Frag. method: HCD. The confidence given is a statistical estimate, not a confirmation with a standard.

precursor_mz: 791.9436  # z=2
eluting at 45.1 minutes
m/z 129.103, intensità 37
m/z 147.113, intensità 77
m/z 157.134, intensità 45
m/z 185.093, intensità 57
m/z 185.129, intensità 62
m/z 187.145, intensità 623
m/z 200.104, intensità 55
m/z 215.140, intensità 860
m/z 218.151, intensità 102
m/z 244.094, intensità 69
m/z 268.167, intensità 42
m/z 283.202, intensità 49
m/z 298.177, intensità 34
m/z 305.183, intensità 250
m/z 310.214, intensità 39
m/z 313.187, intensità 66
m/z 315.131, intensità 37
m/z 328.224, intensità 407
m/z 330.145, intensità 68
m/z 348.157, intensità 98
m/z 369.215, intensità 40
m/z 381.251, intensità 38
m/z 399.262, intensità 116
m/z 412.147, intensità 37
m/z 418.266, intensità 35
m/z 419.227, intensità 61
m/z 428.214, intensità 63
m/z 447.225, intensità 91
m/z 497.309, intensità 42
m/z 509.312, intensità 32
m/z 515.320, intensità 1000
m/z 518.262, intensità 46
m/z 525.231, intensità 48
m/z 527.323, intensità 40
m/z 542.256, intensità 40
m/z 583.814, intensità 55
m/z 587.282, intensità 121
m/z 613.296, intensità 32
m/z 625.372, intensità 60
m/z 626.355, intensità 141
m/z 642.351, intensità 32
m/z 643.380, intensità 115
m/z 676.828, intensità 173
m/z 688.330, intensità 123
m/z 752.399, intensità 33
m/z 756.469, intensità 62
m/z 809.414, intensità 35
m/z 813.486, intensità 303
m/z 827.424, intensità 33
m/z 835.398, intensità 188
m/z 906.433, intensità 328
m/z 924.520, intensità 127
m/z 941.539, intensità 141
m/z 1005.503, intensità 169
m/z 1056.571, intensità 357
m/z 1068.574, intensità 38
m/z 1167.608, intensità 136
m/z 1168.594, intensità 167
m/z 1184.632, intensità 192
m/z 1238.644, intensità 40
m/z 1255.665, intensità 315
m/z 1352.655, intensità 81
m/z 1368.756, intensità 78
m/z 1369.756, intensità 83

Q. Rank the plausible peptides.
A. TLLAQDQGLQPLSAK
Match probability: 99%

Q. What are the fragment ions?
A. 147.113 y1; 218.151 y2; 305.183 y3; 418.266 y4; 515.320 y5; 643.380 y6; 756.469 y7; 813.486 y8; 941.539 y9; 1056.571 y10; 1184.632 y11; 1255.665 y12; 1368.756 y13; 215.140 b2; 328.224 b3; 399.262 b4; 527.323 b5; 642.351 b6; 827.424 b8; 1068.574 b10; 129.103 y1-H2O; 497.309 y5-H2O; 625.372 y6-H2O; 626.355 y6-NH3; 924.520 y9-NH3; 1167.608 y11-NH3; 583.814 y11-H2O^2+; 1238.644 y12-NH3; 310.214 b3-H2O; 381.251 b4-H2O; 509.312 b5-H2O; 752.399 b7-H2O; 809.414 b8-H2O; 187.145 a2; 157.134 internal LA-CO; 185.129 internal LA; 200.104 internal AQ; 244.094 internal QD; 298.177 internal PLS; 313.187 internal LAQ; 315.131 internal AQD; 369.215 internal PLSA; 428.214 internal LAQD; 1369.756 y13 iso1

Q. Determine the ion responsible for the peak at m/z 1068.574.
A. You are looking at b10 at m/z 1068.574, which corresponds to the first 10 residues (TLLAQDQGLQ), charge 1+.

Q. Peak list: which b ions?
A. b2, b3, b4, b5, b6, b8 and b10.